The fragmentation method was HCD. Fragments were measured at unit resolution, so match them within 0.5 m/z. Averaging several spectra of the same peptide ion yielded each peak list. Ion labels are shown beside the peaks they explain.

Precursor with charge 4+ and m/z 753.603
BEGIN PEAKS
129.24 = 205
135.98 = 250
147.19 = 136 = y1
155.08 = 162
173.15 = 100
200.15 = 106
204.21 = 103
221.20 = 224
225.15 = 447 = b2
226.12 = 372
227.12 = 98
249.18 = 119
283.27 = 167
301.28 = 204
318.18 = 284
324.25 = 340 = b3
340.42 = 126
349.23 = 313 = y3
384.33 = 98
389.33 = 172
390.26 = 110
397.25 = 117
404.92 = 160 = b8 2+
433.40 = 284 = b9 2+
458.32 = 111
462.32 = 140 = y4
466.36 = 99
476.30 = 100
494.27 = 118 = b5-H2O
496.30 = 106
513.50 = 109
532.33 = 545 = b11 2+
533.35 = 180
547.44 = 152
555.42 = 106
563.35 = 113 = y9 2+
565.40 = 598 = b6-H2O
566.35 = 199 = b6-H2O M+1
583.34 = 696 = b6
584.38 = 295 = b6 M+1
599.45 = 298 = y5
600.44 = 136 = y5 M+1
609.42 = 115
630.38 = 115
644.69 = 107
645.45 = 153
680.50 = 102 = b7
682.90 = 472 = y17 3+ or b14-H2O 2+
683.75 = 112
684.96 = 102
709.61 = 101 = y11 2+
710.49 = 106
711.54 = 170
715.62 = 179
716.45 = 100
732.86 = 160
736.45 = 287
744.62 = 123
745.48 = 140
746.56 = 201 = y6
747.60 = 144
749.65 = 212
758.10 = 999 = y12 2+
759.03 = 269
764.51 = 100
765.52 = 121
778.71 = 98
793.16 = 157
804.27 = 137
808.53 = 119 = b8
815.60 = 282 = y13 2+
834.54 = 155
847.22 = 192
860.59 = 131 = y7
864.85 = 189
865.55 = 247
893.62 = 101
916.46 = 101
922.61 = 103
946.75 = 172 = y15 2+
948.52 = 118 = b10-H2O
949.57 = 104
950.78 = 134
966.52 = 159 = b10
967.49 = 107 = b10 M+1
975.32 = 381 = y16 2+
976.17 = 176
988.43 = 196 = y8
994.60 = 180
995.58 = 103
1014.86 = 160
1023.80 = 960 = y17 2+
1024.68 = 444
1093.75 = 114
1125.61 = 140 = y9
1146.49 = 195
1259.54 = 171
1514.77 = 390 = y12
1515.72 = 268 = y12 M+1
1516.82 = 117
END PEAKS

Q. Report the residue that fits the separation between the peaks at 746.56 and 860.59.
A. The difference is 114.03, which corresponds to asparagine (N), residue mass 114.04.

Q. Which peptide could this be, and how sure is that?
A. SHVSTAPQGTPGYVDPEYHQNFHLSDK - firm

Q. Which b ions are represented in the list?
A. b2, b3, b6, b7, b8, b9, b10 and b11.

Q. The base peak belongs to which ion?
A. Peak m/z 758.10 -> y12 2+: the last 12 residues (PEYHQNFHLSDK), charge 2+.

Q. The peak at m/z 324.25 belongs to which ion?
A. mz=324.25; ion=b3; description=the first 3 residues (SHV), charge 1+